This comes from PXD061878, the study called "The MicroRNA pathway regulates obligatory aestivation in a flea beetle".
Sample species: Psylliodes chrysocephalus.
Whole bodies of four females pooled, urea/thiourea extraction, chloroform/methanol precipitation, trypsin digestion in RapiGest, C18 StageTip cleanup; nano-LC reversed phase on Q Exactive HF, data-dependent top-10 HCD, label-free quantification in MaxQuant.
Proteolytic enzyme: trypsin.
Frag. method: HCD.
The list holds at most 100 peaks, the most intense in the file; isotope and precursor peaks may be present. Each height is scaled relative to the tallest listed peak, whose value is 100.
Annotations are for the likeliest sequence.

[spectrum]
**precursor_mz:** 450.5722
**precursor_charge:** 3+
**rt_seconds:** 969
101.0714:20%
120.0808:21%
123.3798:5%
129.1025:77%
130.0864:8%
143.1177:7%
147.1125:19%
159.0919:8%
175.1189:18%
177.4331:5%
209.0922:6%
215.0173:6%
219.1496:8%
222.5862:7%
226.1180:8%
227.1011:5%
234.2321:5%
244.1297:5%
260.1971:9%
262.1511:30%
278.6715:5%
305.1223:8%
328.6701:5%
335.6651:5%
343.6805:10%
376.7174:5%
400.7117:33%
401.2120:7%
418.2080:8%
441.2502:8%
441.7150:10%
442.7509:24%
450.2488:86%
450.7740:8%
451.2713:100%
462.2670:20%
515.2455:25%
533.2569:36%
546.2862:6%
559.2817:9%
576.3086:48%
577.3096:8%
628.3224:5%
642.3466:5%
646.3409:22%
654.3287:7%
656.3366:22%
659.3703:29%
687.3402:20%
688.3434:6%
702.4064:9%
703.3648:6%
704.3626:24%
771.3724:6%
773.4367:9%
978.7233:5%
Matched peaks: 576.3086 -> y5 | 533.2569 -> b5 | 262.1511 -> y2 | 515.2455 -> b5-18 | 704.3626 -> y6 | 646.3409 -> b6 | 462.2670 -> y4 | 101.0714 -> immonium Q | 687.3402 -> y6-17 | 175.1189 -> y1 | 343.6805 -> y6-18^2 | 559.2817 -> y5-17 | 577.3096 -> y5 M+1 | 688.3434 -> y6-17 M+1
Peptide: KSETSIQNSISR [high]
Calculated monoisotopic mass: 1348.6947 Da
Mass error: +0.1 ppm
Explained intensity: 32%
Measured neutral mass: 1348.695 Da
Order not fixed by the main ion series: K1-S5, S9-I10